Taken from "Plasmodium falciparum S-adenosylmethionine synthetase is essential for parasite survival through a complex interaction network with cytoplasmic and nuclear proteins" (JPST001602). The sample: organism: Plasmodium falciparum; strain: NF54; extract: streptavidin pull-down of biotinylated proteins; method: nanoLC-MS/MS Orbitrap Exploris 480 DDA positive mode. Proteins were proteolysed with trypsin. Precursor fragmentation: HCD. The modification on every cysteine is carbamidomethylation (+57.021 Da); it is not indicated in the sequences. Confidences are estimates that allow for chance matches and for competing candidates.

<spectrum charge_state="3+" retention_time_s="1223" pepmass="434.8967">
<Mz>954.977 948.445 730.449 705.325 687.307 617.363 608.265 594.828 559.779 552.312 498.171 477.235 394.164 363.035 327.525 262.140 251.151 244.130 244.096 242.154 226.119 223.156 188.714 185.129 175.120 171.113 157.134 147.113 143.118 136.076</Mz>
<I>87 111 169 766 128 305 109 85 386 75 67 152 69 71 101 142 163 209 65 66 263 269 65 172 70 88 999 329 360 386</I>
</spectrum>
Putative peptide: ALGLDKPMTNDK
Conf.: 99%
Could also be: none found
Chemical formula: C55H95N15O19S
Error: +2.6 ppm
Intensity explained: 64%
Bonds covered: 8 of 11
Neutral mass: 1301.668 Da
Peak annotations:
mz,ion
157.134,a2
705.325,y6
559.779,y10++
143.118,int(LG-CO)
147.113,y1
244.130,y2-H2O
185.129,b2
477.235,y4
262.140,y2
687.307,y6-H2O
948.445,y8
608.265,y5
171.113,int(LG)
242.154,b3